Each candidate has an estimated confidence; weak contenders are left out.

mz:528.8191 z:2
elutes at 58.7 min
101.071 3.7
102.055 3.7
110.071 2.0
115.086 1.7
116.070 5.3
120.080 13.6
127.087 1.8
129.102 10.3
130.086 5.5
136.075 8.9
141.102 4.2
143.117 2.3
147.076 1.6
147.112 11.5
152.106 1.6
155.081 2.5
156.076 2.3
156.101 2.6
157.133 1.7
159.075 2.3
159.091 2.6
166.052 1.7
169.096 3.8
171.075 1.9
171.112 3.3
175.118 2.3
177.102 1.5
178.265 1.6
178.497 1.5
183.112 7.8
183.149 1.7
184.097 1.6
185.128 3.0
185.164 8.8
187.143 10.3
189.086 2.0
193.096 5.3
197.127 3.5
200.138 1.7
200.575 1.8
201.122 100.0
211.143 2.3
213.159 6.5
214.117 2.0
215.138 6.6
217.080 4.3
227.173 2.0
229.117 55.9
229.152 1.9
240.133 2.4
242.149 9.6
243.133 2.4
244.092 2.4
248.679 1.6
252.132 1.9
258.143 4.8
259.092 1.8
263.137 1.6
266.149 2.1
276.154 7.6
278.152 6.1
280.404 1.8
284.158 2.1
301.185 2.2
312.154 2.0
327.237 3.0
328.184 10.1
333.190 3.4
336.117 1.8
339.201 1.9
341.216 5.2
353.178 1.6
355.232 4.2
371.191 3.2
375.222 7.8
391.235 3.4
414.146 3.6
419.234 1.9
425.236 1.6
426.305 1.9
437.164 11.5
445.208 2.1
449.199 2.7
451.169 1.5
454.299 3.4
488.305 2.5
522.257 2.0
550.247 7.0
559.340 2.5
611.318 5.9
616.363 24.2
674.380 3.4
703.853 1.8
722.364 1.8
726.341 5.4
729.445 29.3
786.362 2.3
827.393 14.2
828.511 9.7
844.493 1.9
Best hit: DLVLGALVEK
Conf.: 99%
Calculated monoisotopic mass: 1055.6227 Da | Share of listed intensity explained: 57% | Backbone bonds with an ion: 8 of 9 | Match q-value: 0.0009 | Protein match: Uncharacterized protein LOC116287253 isoform X1 (LOC116287253, A0A6P8H2A9) | Residues: 1423-1432
Annotated peaks:
102.055,imm E
129.102,y1-H2O
130.086,y1-NH3
143.117,internal-LG-CO
147.112,y1
157.133,internal-AL-CO
171.112,internal-LG
185.128,internal-AL
185.164,internal-LV-CO
201.122,a2
213.159,internal-LV
229.117,b2
242.149,internal-LGA
258.143,y2-H2O
276.154,y2
328.184,b3
341.216,internal-VLGA
355.232,internal-LGAL
375.222,y3
488.305,y4
559.340,y5
616.363,y6
729.445,y7
828.511,y8

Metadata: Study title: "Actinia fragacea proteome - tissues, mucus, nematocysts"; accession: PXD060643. The biological source of the sample is Actinia fragacea. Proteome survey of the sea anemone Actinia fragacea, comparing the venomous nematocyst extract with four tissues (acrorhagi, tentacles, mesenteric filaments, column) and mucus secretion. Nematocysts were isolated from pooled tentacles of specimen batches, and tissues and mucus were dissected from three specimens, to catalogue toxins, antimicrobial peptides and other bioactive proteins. Proteolysis was carried out with trypsin. Data were collected on Q Exactive HF.